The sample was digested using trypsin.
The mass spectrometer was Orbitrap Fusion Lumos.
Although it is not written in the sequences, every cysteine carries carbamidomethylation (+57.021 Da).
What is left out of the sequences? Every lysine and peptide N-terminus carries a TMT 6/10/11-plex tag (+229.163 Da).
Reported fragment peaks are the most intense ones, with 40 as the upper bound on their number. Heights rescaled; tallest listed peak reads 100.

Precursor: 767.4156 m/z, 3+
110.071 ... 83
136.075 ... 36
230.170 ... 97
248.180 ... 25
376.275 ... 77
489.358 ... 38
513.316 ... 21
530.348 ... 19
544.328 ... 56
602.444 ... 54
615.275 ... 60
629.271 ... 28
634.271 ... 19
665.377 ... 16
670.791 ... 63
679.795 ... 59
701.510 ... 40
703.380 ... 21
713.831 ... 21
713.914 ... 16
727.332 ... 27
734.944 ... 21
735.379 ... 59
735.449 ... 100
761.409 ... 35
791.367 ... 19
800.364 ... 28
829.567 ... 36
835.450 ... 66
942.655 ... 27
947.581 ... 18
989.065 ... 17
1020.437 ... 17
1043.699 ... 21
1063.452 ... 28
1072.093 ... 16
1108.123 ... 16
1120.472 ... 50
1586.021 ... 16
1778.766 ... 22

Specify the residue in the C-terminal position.
Lysine, K.

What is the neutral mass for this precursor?
Evaluating 3 × (m/z − 1.00728) gives 2299.225 Da.

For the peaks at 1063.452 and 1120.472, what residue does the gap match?
Delta = 57.020; match: glycine (G) (residue mass 57.021).

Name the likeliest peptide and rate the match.
DCEVTNDGHTIQVILK
Posterior probability: 0.99
Competing matches: nothing close

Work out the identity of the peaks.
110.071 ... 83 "H immonium"
136.075 ... 36 "?"
230.170 ... 97 "cleaved tag"
248.180 ... 25 "?"
376.275 ... 77 "y1"
489.358 ... 38 "y2"
513.316 ... 21 "?"
530.348 ... 19 "?"
544.328 ... 56 "?"
602.444 ... 54 "y3"
615.275 ... 60 "?"
629.271 ... 28 "b9^2+"
634.271 ... 19 "b3"
665.377 ... 16 "?"
670.791 ... 63 "b10-18^2+"
679.795 ... 59 "b10^2+"
701.510 ... 40 "y4"
703.380 ... 21 "?"
713.831 ... 21 "?"
713.914 ... 16 "?"
727.332 ... 27 "b11-18^2+"
734.944 ... 21 "?"
735.379 ... 59 "?"
735.449 ... 100 "?"
761.409 ... 35 "precursor-18^3+"
791.367 ... 19 "b12-18^2+"
800.364 ... 28 "b12^2+"
829.567 ... 36 "y5"
835.450 ... 66 "?"
942.655 ... 27 "y6"
947.581 ... 18 "?"
989.065 ... 17 "?"
1020.437 ... 17 "?"
1043.699 ... 21 "y7"
1063.452 ... 28 "b7"
1072.093 ... 16 "?"
1108.123 ... 16 "?"
1120.472 ... 50 "b8"
1586.021 ... 16 "?"
1778.766 ... 22 "?"

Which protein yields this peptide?
Alpha-carbonic anhydrase domain-containing protein (PISD, A0ABI7WBT4), residues 185 to 200.

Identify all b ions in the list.
b3, b7, b8, b9, b10 and b12.

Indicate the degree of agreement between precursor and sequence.
Taking 767.4155 as the calculated m/z, the error equals +0.1 ppm.

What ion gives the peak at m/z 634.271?
The m/z 634.271 peak is b3, meaning the first 3 residues (DCE), charge 1+.